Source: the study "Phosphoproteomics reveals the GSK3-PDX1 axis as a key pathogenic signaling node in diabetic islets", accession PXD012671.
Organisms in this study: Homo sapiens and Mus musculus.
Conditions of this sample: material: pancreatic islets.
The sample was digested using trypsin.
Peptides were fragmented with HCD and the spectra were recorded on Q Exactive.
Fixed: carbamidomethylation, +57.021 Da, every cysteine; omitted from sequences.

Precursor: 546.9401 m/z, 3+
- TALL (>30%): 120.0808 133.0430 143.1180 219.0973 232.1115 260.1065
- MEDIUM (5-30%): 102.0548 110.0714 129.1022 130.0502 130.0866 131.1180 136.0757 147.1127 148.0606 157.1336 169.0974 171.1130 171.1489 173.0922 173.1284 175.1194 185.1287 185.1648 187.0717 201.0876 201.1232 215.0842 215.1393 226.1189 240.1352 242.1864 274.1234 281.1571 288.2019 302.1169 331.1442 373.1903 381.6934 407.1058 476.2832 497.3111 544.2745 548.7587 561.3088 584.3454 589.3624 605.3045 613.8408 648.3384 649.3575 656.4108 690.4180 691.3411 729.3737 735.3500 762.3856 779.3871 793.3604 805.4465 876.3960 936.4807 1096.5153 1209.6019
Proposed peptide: GICVICMDTISNKK - 0.99
Modifications: only the fixed ones; Formula: C67H119N19O22S3; Theoretical neutral mass: 1637.7939 Da; Error: +2.8 ppm; Share of listed intensity explained: 38%; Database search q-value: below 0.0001; Species: Homo sapiens
Annotation: y1-H2O (129.1022) | y1-NH3 (130.0866) | imm C(cam) (133.0430) | a2 (143.1180) | y1 (147.1127) | b2 (171.1130) | b3 (331.1442) | internal ICV (373.1903) | internal CMD (407.1058) | y4 (476.2832) | y9++ (548.7587) | y5 (589.3624) | y10++ (605.3045) | y6 (690.4180) | y7 (805.4465) | y8 (936.4807) | y9 (1096.5153) | y10 (1209.6019)